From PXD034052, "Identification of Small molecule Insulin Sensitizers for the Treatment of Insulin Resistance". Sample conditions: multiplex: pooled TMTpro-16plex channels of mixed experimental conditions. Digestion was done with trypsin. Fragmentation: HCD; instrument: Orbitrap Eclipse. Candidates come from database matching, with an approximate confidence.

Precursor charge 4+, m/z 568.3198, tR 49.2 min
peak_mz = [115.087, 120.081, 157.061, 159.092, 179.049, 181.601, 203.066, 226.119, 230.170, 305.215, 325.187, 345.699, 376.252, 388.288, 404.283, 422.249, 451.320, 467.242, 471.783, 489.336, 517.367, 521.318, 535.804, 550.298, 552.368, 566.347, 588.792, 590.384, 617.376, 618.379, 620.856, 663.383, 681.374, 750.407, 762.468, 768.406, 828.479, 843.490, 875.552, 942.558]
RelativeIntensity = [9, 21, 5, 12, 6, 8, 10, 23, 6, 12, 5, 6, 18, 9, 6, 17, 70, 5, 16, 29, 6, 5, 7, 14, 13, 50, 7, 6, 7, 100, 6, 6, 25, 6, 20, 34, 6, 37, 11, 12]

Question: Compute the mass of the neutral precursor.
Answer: With 1.00728 as the proton mass, (m/z − 1.00728) × 4 = 2269.250 Da.

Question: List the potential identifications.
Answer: (+304.21)-AIEPQVVGFSGLSDDK(+304.21)
Probability correct: 0.99

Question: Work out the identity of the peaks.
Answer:
- F immonium, 120.081
- internal SD, 203.066
- internal PQ, 226.119
- cleaved tag, 305.215
- internal PQV, 325.187
- b1, 376.252
- y1, 451.320
- b2, 489.336
- y2, 566.347
- a3, 590.384
- b3, 618.379
- y3, 681.374
- y4, 768.406
- b5, 843.490
- b6, 942.558

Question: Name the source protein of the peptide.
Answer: BAG family molecular chaperone regulator 5 (Bag5, Q8CI32), residues 22 to 37.

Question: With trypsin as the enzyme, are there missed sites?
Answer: Missed sites: 0.

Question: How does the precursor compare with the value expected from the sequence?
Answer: Since the calculated m/z is 568.3186, the error works out to +2.2 ppm.